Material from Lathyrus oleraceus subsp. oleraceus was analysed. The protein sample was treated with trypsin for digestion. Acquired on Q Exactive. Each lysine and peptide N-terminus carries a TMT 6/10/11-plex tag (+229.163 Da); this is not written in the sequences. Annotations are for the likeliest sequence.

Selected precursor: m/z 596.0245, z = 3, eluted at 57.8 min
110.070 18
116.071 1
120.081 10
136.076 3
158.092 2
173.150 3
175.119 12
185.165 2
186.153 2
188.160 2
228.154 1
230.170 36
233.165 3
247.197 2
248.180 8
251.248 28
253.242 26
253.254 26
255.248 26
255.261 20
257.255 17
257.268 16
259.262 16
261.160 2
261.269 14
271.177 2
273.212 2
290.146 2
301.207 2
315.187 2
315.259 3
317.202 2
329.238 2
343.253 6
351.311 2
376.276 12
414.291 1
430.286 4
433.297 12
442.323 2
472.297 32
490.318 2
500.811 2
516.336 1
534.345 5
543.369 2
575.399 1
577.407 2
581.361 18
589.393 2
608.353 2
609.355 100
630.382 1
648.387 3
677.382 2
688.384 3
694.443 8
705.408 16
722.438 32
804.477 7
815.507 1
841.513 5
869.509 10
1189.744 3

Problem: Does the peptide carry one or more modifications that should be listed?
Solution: Negative.

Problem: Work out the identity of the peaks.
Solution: y1 +K 376.276, y2 +G 433.297, y3 +T 534.345, y4 +N 648.387, y5 +G 705.408, y6 +V 804.477, b1 +I 343.253, b2 +E 472.297, b3 +H 609.355, b4 +I 722.438, b5 +F 869.509, y3-H2O 516.336, y4-H2O 630.382, y5-NH3 688.384, a1 315.259, a3 581.361, a4 694.443, a5 841.513, internal-IF-CO 233.165, internal-IF 261.160, Imm-H 110.070, Imm-F 120.081, whole tag 230.170

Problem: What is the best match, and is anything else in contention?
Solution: IEHIFLVGNTGK (confidence 0.99)

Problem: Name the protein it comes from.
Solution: Dolichyl-diphosphooligosaccharide--protein glycosyltransferase subunit 2 (KIW84_061480, A0A9D5A592, Pisum sativum), residues 490 to 501.

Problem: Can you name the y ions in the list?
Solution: y1, y2, y3, y4, y5 and y6.